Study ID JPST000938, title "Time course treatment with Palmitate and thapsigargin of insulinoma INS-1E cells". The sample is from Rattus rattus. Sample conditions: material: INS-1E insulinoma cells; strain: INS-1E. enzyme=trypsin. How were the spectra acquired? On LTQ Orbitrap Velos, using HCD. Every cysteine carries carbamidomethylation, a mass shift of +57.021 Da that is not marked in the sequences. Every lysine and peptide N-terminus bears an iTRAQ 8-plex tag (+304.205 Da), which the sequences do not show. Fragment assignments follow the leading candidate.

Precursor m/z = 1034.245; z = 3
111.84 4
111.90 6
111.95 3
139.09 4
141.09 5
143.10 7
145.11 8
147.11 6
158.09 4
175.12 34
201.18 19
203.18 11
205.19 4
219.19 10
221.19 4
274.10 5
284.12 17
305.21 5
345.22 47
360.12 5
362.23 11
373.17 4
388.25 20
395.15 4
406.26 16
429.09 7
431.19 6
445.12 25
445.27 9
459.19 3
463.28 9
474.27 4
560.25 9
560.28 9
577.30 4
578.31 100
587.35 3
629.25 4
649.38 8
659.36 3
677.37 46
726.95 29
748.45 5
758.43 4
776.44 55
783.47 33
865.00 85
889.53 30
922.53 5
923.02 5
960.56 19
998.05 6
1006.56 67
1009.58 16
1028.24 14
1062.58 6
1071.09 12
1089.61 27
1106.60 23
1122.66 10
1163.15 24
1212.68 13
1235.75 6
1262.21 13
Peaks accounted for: 175.12 [y(1)] | 345.22 [y(3)] | 474.27 [y(4)] | 587.35 [y(5)] | 783.47 [y(7)] | 726.95 [y(13)(2+)] | 865.00 [y(15)(2+)] | 1006.56 [y(18)(2+)] | 1071.09 [y(19)(2+)] | 1106.60 [y(20)(2+)] | 1163.15 [y(21)(2+)] | 1212.68 [y(22)(2+)] | 1262.21 [y(23)(2+)] | 406.26 [b(1)] | 463.28 [b(2)] | 578.31 [b(3)] | 677.37 [b(4)] | 776.44 [b(5)] | 889.53 [b(6)] | 960.56 [b(7)] | 1089.61 [b(8)] | 158.09 [y(1)-17] | 1009.58 [y(9)-17] | 1122.66 [y(10)-17] | 1235.75 [y(11)-17] | 998.05 [y(18)-17(2+)] | 1062.58 [y(19)-17(2+)] | 445.27 [b(2)-18] | 659.36 [b(4)-18] | 758.43 [b(5)-18] | 649.38 [a(4)] | 748.45 [a(5)] | 1028.24 [precursor-18(3+)] | 284.12 [internal PAD] | 431.19 [internal PADF] | 305.21 [whole tag]
First choice: TGDVVLAEPADFESLLLSRPVLEGLR
Est. probability: 99%
Formula: C132[13C]7H230N35[15N]O43; Bond coverage: 15 of 25; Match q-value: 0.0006; Precursor neutral mass: 3099.713 Da; Stretches of unproven order: P9-D11, F12-E13, S14-R19, P20-V21, G24-L25